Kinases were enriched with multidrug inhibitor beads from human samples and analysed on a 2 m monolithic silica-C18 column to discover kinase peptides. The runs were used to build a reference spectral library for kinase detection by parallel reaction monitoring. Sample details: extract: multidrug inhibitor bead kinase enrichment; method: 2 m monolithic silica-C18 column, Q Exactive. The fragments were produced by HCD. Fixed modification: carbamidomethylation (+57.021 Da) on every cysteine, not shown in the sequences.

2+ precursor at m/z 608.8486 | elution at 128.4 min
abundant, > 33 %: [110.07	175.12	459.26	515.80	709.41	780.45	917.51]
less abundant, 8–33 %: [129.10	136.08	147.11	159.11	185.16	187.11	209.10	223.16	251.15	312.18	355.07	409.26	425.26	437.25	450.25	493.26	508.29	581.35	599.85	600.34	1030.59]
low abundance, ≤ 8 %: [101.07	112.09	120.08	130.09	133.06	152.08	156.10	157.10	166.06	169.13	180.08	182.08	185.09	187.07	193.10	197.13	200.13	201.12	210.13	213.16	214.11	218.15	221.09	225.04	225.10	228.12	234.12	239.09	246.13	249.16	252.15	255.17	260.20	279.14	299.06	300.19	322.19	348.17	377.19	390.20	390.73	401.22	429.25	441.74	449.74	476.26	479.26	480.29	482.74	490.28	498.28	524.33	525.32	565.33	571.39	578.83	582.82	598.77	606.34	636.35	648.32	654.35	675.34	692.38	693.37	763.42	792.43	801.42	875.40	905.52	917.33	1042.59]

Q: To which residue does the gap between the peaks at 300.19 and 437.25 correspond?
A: The observed gap, 137.06, agrees with the residue mass of histidine (H), 137.06.

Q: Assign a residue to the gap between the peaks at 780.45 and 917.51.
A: A difference of 137.06 is observed; it matches histidine (H), residue mass 137.06.

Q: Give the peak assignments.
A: 175.12 (y(1)), 312.18 (y(2)), 425.26 (y(3)), 524.33 (y(4)), 581.35 (y(5)), 709.41 (y(6)), 780.45 (y(7)), 390.73 (y(7)++), 917.51 (y(8)), 459.26 (y(8)++), 1030.59 (y(9)), 515.80 (y(9)++), 565.33 (y(10)++), 187.11 (b(2)), 300.19 (b(3)), 437.25 (b(4)), 508.29 (b(5)), 636.35 (b(6)), 693.37 (b(7)), 792.43 (b(8)), 905.52 (b(9)), 1042.59 (b(10)), 692.38 (y(6)-NH3), 763.42 (y(7)-NH3), 490.28 (b(5)-H2O), 159.11 (a(2)), 409.26 (a(4)), 480.29 (a(5)), 599.85 (p-H2O++), 600.34 (p-NH3++), 129.10 (GV-CO internal), 157.10 (GV internal), 185.16 (VL-CO internal), 209.10 (HA internal), 213.16 (VL internal), 223.16 (LH-CO internal), 251.15 (LH internal), 322.19 (LHA internal), 450.25 (LHAQ internal), 101.07 (Q immonium), 110.07 (H immonium), 112.09 (R-NH3 immonium)

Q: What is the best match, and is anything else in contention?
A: SVLHAQGVIHR
Confidence in the match: secure, 99%

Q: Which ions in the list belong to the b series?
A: b2, b3, b4, b5, b6, b7, b8, b9 and b10.

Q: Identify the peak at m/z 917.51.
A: For m/z 917.51, the assignment is y(8): the last 8 residues (HAQGVIHR), charge 1+.

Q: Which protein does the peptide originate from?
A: Serine/threonine-protein kinase PAK 4 (PAK4, O96013), residues 429 to 439.